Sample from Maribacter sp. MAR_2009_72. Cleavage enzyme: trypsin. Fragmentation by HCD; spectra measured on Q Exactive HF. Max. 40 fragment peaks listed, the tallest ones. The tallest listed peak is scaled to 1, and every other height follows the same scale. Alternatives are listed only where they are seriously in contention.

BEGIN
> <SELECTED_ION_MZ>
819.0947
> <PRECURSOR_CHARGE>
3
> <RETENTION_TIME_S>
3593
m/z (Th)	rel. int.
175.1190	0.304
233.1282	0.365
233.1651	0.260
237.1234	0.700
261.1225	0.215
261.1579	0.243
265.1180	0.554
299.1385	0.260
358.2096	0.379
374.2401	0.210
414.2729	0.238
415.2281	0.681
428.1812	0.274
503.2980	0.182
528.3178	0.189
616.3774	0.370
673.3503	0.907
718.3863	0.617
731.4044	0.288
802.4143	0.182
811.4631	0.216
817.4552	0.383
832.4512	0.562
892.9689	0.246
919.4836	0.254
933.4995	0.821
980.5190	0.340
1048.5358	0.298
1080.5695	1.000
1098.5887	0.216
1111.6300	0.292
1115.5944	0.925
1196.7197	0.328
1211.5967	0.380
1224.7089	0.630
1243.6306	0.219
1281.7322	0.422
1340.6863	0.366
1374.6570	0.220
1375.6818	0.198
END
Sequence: GRVVIFGGGTGNPYFTTDSAAVLR
Estimated confidence: 90%
Close rivals: n/a
Modifications: none
Molecular formula: C110H171N31O33
Precursor error: -1.3 ppm
Matched intensity: 31%
Cleavages seen: 8 of 23
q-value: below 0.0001
Assigned peaks: 1080.5695 = y(10)+ | 1115.5944 = b(12)+ | 933.4995 = y(9)+ | 832.4512 = y(8)+ | 616.3774 = y(6)+ | 1340.6863 = y(12)+ | 175.1190 = y(1)+ | 731.4044 = y(7)+ | 1243.6306 = y(11)+
Looks chimeric with: RIPNEFIGALIGPGGK (2+, m/z 819.97): 261.1579 = y(3)+ | 358.2096 = y(4)+ | 415.2281 = y(5)+ | 528.3178 = y(6)+ | 1111.6300 = b(10)+ | 1224.7089 = b(11)+ | 1281.7322 = b(12)+